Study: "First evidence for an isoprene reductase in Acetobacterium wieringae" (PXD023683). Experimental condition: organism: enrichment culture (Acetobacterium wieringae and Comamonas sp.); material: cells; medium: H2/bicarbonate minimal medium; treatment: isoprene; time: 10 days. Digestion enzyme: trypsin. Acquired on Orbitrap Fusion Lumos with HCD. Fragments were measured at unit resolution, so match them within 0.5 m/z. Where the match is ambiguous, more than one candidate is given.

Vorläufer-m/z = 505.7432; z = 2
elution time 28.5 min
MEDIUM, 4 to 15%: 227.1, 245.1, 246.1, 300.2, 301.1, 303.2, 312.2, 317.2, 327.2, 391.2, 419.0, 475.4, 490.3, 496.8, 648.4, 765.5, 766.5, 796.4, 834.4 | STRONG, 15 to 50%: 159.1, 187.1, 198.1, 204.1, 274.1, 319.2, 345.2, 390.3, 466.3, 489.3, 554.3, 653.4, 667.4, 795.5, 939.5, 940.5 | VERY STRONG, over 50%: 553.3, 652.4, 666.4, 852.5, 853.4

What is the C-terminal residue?
Lysine, written K.

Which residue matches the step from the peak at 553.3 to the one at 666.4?
Measured gap 113.1 versus residue mass 113.1: a match to leucine or isoleucine (L/I).

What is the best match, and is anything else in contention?
* ASGELSFDGK 99%

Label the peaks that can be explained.
b2 (159.1) | y2-NH3 (187.1) | b3-H2O (198.1) | y2 (204.1) | a4 (317.2) | y3 (319.2) | b4-H2O (327.2) | b4 (345.2) | y4 (466.3) | precursor-H2O(2+) (496.8) | y5 (553.3) | y5 isotope (554.3) | y6-H2O (648.4) | y6 (666.4) | y6 isotope (667.4) | y7 (795.5) | y7 isotope (796.4) | y8-H2O (834.4) | y8 (852.5) | y8 isotope (853.4) | y9 (939.5) | y9 isotope (940.5)

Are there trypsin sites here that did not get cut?
No, none.